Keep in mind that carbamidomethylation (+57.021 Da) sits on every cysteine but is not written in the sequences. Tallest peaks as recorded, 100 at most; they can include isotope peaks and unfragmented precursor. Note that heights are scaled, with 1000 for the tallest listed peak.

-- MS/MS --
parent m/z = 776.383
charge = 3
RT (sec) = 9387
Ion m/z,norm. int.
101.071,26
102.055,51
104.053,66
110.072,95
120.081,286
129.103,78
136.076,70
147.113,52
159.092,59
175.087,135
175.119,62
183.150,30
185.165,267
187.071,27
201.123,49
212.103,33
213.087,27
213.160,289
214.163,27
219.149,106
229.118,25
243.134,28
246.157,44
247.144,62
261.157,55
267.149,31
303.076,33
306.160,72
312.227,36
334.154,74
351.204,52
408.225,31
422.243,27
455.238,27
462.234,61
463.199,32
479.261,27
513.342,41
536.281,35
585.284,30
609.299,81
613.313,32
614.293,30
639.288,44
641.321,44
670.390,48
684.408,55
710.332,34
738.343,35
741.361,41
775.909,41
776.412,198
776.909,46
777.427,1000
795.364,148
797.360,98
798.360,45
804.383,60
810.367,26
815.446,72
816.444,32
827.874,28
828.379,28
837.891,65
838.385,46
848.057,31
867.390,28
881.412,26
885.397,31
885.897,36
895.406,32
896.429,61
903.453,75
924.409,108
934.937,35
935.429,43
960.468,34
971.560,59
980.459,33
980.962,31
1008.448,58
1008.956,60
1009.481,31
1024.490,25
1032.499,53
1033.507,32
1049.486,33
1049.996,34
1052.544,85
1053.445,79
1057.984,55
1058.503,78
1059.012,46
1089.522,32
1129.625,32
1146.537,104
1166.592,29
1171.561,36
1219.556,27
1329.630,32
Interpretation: IVVFVDMGHSAFQVSACAFNK
Est. probability: 99%
Also possible: none found
Modifications: only the fixed ones; Elemental formula: C105H159N27O29S2; Calculated monoisotopic mass: 2326.1238 Da; Matched intensity: 33%; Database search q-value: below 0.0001; Protein: Heat shock protein 105 kDa (HSPH1, Q92598); Taxon: Homo sapiens; Observed mass: 2326.127 Da; Stretches of unproven order: I1-V2, M7-H9, S10-A11
Peak identities:
147.11: y1
261.16: y2
408.23: y3
479.26: y4
639.29: y5
710.33: y6
797.36: y7
896.43: y8
1024.49: y9
1171.56: y10
1329.63: y12
827.87: y15++
885.40: y16++
934.94: y17++
1008.45: y18++
1057.98: y19++
213.16: b2
312.23: b3
960.47: b18++
129.10: y1-H2O
462.23: y4-NH3
1049.49: y19-NH3++
185.17: a2
101.07: Imm-Q
104.05: Imm-M
110.07: Imm-H
120.08: Imm-F
214.16: b2 iso1
798.36: y7 iso1
828.38: y15++ iso1
885.90: y16++ iso1
1008.96: y18++ iso1
1050.00: y19-NH3++ iso1
Probably mixed in: AFVHWYVGEGMEEGEFSEAR [z=3] - y1 175.12, y2 246.16, b4 455.24, y5 609.30, b5 641.32, y6 738.34, y7 795.36, b6 804.38, b7 903.45, y8 924.41, y9 1053.45, b9 1089.52, b10 1146.54

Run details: Sample: Homo sapiens. Recorded for this sample: material: brain tissue; clinical group: idiopathic Parkinson's disease. Proteins were proteolysed with trypsin. Instrument used: Q Exactive HF. Fragmentation used: HCD.